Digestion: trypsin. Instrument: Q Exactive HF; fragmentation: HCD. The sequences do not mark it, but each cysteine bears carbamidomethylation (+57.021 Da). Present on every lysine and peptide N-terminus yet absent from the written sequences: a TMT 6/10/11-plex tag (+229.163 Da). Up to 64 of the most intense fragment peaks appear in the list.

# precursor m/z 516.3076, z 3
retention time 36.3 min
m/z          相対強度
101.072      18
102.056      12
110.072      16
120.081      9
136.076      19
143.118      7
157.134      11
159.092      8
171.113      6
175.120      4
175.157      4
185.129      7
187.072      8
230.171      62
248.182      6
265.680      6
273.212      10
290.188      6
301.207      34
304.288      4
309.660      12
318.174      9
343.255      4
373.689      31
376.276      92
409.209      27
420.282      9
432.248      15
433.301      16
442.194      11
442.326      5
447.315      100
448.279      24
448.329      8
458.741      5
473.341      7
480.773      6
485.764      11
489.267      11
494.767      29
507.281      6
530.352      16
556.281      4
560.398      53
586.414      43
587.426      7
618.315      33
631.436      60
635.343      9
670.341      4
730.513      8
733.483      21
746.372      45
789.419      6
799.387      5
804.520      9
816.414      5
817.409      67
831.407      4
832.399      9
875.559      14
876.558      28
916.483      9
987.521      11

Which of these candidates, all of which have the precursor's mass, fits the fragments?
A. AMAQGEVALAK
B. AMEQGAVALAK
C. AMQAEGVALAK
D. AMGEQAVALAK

Selected: D, AMGEQAVALAK. The matched b and y ions number 10 for A, 11 for B, 10 for C and 13 for D.

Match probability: 99%
Assigned peaks: 101.07 -> Q immonium, 102.06 -> E immonium, 143.12 -> internal-AV-CO, 157.13 -> internal-AL-CO, 171.11 -> internal-AV, 185.13 -> internal-AL, 187.07 -> internal-GE, 230.17 -> intact tag, 273.21 -> a1, 301.21 -> b1, 376.28 -> y1, 432.25 -> b2, 447.32 -> y2, 489.27 -> b3, 560.40 -> y3, 618.32 -> b4, 631.44 -> y4, 730.51 -> y5, 746.37 -> b5, 789.42 -> a6, 817.41 -> b6, 916.48 -> b7, 987.52 -> b8